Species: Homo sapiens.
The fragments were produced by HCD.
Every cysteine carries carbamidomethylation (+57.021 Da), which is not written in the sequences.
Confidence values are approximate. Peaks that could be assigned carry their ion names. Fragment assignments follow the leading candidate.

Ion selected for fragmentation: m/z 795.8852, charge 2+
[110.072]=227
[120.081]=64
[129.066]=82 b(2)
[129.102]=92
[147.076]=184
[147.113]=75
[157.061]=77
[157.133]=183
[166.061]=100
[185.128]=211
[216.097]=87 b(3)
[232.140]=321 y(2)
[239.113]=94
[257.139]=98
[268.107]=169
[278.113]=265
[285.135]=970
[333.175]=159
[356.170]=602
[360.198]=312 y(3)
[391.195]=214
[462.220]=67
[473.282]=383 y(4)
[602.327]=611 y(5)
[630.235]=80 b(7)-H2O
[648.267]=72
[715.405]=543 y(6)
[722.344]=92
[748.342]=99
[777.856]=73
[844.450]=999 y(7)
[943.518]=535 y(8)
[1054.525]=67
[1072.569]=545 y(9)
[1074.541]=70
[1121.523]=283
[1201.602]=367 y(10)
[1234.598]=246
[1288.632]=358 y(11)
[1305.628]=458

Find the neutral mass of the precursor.
The expression (m/z − 1.00728) × 2 evaluates to 1589.756 Da.

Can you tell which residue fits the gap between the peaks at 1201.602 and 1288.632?
A difference of 87.030 is observed; it matches serine (S), residue mass 87.032.

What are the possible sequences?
{"GASSSEEVELELQGR": "99%"}

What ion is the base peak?
m/z 844.450 represents y(7), namely the last 7 residues (ELELQGR), charge 1+.

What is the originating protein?
E3 ubiquitin-protein ligase BRE1B (RNF40, O75150), residues 170 to 184.

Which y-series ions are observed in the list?
y2, y3, y4, y5, y6, y7, y8, y9, y10 and y11.